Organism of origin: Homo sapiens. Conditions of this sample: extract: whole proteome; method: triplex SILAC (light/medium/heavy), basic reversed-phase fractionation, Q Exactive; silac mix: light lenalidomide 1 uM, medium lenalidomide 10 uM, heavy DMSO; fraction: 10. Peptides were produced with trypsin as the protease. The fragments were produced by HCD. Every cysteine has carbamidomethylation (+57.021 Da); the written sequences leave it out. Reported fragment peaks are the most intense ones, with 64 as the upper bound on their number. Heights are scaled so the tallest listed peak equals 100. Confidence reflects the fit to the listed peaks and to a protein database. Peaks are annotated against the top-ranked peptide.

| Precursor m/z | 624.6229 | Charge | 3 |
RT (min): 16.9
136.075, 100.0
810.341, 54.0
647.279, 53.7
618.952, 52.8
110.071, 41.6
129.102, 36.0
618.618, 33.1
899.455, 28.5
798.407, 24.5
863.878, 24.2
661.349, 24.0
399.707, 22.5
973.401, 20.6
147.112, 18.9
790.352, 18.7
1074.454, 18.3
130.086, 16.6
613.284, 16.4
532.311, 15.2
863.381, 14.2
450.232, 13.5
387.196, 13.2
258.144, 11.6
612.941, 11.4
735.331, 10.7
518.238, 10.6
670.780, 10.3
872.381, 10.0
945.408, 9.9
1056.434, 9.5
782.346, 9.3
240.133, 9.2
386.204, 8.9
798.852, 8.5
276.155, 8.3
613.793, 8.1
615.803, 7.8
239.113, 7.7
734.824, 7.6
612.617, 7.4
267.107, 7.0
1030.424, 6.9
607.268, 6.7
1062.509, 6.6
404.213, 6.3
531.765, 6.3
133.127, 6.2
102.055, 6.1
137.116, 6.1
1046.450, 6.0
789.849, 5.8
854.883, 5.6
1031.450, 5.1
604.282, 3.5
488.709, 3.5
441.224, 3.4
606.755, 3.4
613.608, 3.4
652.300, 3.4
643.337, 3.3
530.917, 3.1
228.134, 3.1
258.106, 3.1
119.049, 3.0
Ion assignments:
mz,ion
147.11,y1 +K
276.16,y2 +E
404.21,y3 +Q
532.31,y4 +K
661.35,y5 +E
798.41,y6 +H
399.71,y6++
899.46,y7 +T
450.23,y7++
1062.51,y8 +Y
531.77,y8++
387.20,b3 +RTE
518.24,b4 +M
647.28,b5 +E
810.34,b6 +Y
973.40,b7 +Y
1074.45,b8 +T
670.78,b10++ +HE
734.82,b11++ +K
798.85,b12++ +Q
863.38,b13++ +E
129.10,y1-H2O
130.09,y1-NH3
258.14,y2-H2O
386.20,y3-H2O
643.34,y5-H2O
441.22,y7-H2O++
604.28,y9-H2O++
1056.43,b8-H2O
789.85,b12-H2O++
790.35,b12-NH3++
782.35,a6
945.41,a7
618.62,p-H2O+++
618.95,p-NH3+++
239.11,TH internal
258.11,QE internal
267.11,HE internal
102.06,imm E
110.07,imm H
136.08,imm Y
735.33,b11++ isotope
863.88,b13++ isotope
Possible identities:
* RTEMEYYTHEKQEK | almost certain, 99%
Elemental formula: C80H122N22O28S
Calculated mass: 1870.8520 Da
Precursor error: -2.7 ppm
Intensity explained: 86%
Backbone bonds with an ion: 11 of 13
Protein's organism: Homo sapiens
Precursor neutral mass: 1870.847 Da
Stretches of unproven order: R1-E3